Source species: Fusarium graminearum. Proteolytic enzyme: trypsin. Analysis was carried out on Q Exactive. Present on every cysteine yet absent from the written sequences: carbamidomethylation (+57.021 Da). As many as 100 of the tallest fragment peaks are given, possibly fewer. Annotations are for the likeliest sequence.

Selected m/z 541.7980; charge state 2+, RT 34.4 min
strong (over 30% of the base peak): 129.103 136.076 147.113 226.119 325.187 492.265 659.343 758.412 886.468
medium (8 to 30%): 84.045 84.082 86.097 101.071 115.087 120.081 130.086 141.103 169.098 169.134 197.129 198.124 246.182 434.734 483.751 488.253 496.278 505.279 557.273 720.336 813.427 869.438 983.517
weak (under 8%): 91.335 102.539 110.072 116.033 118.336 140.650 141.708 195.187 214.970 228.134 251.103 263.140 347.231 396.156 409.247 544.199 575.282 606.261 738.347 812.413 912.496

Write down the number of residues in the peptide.
9 residues.

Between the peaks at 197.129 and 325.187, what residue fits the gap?
It works out to 128.058, which fits glutamine (Q) (residue mass 128.059).

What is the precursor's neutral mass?
(m/z − 1.00728) × 2 = 1081.581 Da.

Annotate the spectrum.
147.113 (y1 +K) | 246.182 (y2 +V) | 409.247 (y3 +Y) | 496.278 (y4 +S) | 659.343 (y5 +Y) | 758.412 (y6 +V) | 886.468 (y7 +Q) | 983.517 (y8 +P) | 492.265 (y8^2) | 197.129 (b2 +VP) | 325.187 (b3 +Q) | 129.103 (y1-18) | 130.086 (y1-17) | 869.438 (y7-17) | 434.734 (y7-18^2) | 483.751 (y8-17^2) | 169.134 (a2) | 198.124 (internal-PQ-28) | 226.119 (internal-PQ) | 228.134 (internal-QV) | 251.103 (internal-YS) | 263.140 (internal-VY) | 488.253 (internal-PQVY) | 575.282 (internal-PQVYS) | 738.347 (internal-PQVYSY) | 84.045 (Imm-Q-17) | 84.082 (Imm-K-17) | 101.071 (Imm-Q) | 136.076 (Imm-Y)

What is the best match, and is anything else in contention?
VPQVYSYVK
Confidence in the match: very strong, 99%

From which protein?
CRAL-TRIO domain-containing protein (FUG_LOCUS296808, A0A2H3H1N8, Gibberella zeae), residues 185 to 193.

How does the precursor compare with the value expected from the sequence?
Error +0.6 ppm vs. calculated m/z 541.7977.